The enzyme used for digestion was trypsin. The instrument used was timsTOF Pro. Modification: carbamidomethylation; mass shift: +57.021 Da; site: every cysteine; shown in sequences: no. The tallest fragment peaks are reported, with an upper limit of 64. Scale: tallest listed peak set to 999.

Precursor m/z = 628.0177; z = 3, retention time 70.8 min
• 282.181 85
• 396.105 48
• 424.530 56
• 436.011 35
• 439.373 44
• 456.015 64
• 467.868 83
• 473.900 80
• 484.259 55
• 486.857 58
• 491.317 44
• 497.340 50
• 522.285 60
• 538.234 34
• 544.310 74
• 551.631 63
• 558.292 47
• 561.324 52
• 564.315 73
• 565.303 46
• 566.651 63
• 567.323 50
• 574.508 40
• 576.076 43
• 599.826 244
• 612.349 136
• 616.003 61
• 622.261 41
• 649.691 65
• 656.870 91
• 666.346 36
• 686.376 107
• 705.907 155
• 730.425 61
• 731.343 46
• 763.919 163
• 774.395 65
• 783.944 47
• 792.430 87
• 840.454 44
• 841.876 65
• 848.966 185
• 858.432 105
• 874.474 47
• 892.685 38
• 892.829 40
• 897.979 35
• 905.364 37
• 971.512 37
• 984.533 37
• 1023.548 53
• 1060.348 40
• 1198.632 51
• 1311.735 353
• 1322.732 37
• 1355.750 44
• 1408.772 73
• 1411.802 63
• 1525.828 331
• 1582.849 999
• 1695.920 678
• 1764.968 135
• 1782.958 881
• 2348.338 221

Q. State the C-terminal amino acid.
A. Lysine, written K.

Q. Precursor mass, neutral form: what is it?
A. Evaluating 3 × (m/z − 1.00728) gives 1881.031 Da.

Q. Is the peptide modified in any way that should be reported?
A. None.

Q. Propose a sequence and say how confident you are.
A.
1. VSIGDVLARIPQEGSVNK 99%

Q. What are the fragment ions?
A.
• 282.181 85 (b3-H2O)
• 396.105 48 (unassigned)
• 424.530 56 (unassigned)
• 436.011 35 (unassigned)
• 439.373 44 (unassigned)
• 456.015 64 (unassigned)
• 467.868 83 (unassigned)
• 473.900 80 (unassigned)
• 484.259 55 (unassigned)
• 486.857 58 (unassigned)
• 491.317 44 (unassigned)
• 497.340 50 (unassigned)
• 522.285 60 (unassigned)
• 538.234 34 (unassigned)
• 544.310 74 (unassigned)
• 551.631 63 (unassigned)
• 558.292 47 (unassigned)
• 561.324 52 (unassigned)
• 564.315 73 (y10^2+)
• 565.303 46 (unassigned)
• 566.651 63 (unassigned)
• 567.323 50 (unassigned)
• 574.508 40 (unassigned)
• 576.076 43 (unassigned)
• 599.826 244 (y11^2+)
• 612.349 136 (unassigned)
• 616.003 61 (unassigned)
• 622.261 41 (unassigned)
• 649.691 65 (unassigned)
• 656.870 91 (unassigned)
• 666.346 36 (unassigned)
• 686.376 107 (unassigned)
• 705.907 155 (y13^2+)
• 730.425 61 (unassigned)
• 731.343 46 (unassigned)
• 763.919 163 (unassigned)
• 774.395 65 (unassigned)
• 783.944 47 (unassigned)
• 792.430 87 (unassigned)
• 840.454 44 (unassigned)
• 841.876 65 (unassigned)
• 848.966 185 (unassigned)
• 858.432 105 (y8)
• 874.474 47 (unassigned)
• 892.685 38 (unassigned)
• 892.829 40 (unassigned)
• 897.979 35 (unassigned)
• 905.364 37 (unassigned)
• 971.512 37 (y9)
• 984.533 37 (unassigned)
• 1023.548 53 (unassigned)
• 1060.348 40 (unassigned)
• 1198.632 51 (y11)
• 1311.735 353 (y12)
• 1322.732 37 (unassigned)
• 1355.750 44 (unassigned)
• 1408.772 73 (unassigned)
• 1411.802 63 (unassigned)
• 1525.828 331 (y14)
• 1582.849 999 (y15)
• 1695.920 678 (y16)
• 1764.968 135 (y17-H2O)
• 1782.958 881 (y17)
• 2348.338 221 (unassigned)

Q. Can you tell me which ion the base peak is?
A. m/z 1582.849 is y15: the last 15 residues (GDVLARIPQEGSVNK), charge 1+.

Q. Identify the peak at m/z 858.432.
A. m/z 858.432, ion y8, the last 8 residues (PQEGSVNK), charge 1+.